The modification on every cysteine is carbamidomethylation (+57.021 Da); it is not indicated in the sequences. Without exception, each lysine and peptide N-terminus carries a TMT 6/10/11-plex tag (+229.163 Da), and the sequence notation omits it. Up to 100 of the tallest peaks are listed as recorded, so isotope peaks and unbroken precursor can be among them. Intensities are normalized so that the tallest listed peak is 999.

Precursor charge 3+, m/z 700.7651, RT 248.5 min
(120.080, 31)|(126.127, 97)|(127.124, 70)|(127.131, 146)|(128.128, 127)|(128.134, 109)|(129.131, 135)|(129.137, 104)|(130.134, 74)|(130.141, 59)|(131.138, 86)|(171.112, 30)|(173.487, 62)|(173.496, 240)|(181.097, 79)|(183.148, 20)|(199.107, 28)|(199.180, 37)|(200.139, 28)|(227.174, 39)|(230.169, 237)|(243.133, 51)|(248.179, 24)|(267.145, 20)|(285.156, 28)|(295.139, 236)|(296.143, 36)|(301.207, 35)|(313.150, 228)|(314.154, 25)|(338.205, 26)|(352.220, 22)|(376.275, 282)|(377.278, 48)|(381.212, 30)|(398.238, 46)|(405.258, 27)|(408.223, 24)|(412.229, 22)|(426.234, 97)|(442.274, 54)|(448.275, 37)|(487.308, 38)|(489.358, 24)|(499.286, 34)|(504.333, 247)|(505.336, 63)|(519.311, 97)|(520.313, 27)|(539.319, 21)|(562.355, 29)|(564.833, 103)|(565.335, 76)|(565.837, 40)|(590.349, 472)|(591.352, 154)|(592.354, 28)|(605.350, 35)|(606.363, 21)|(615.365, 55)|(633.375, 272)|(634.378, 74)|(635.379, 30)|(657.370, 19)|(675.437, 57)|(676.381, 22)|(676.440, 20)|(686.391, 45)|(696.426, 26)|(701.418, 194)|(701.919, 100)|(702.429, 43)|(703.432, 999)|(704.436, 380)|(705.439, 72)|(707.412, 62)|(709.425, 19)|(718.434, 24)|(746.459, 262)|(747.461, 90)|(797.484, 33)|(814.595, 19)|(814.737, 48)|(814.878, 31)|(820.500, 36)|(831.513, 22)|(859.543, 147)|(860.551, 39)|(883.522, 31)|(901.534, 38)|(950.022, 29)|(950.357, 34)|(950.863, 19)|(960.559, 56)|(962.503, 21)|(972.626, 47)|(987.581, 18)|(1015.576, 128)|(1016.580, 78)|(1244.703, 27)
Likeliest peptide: AFAAIPTNILLLEQK
Confidence in the match: 99%
Next best: none in contention
Elemental formula: C93[13C]8H168N20[15N]2O25
Monoisotopic mass: 2099.2760 Da
Precursor mass error: -1.2 ppm
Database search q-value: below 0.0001
Precursor neutral mass: 2099.273 Da
Peak identities:
* 120.080 = immonium F
* 126.127 = reporter
* 127.124 = reporter
* 127.131 = reporter
* 128.128 = reporter
* 128.134 = reporter
* 129.131 = reporter
* 129.137 = reporter
* 130.134 = reporter
* 130.141 = reporter
* 131.138 = reporter
* 171.112 = int(PT-CO)
* 181.097 = int(PT-H2O)
* 199.107 = int(PT)
* 199.180 = int(IL-CO)
* 227.174 = int(IL)
* 230.169 = tag ion
* 243.133 = int(LE)
* 295.139 = int(PTN-H2O)
* 296.143 = int(PTN-H2O) isotope
* 301.207 = b1
* 313.150 = int(PTN)
* 314.154 = int(PTN) isotope
* 376.275 = y1
* 377.278 = y1 isotope
* 426.234 = int(IPTN)
* 448.275 = b2
* 487.308 = y2-NH3
* 504.333 = y2
* 505.336 = y2 isotope
* 519.311 = b3
* 520.313 = b3 isotope
* 539.319 = int(PTNIL)
* 562.355 = a4
* 590.349 = b4
* 591.352 = b4 isotope
* 592.354 = b4 2nd isotope
* 615.365 = y3-H2O
* 633.375 = y3
* 634.378 = y3 isotope
* 635.379 = y3 2nd isotope
* 675.437 = a5
* 676.440 = a5 isotope
* 703.432 = b5
* 704.436 = b5 isotope
* 705.439 = b5 2nd isotope
* 746.459 = y4
* 747.461 = y4 isotope
* 859.543 = y5
* 860.551 = y5 isotope
* 883.522 = b7-H2O
* 901.534 = b7
* 972.626 = y6
* 987.581 = a8
* 1015.576 = b8
* 1016.580 = b8 isotope

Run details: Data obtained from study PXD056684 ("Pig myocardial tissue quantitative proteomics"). Organism: Sus scrofa domesticus. Sample details: strain: Large White; material: myocardial tissue. For digestion, trypsin was used. MS instrument: Orbitrap Fusion | fragmentation: HCD.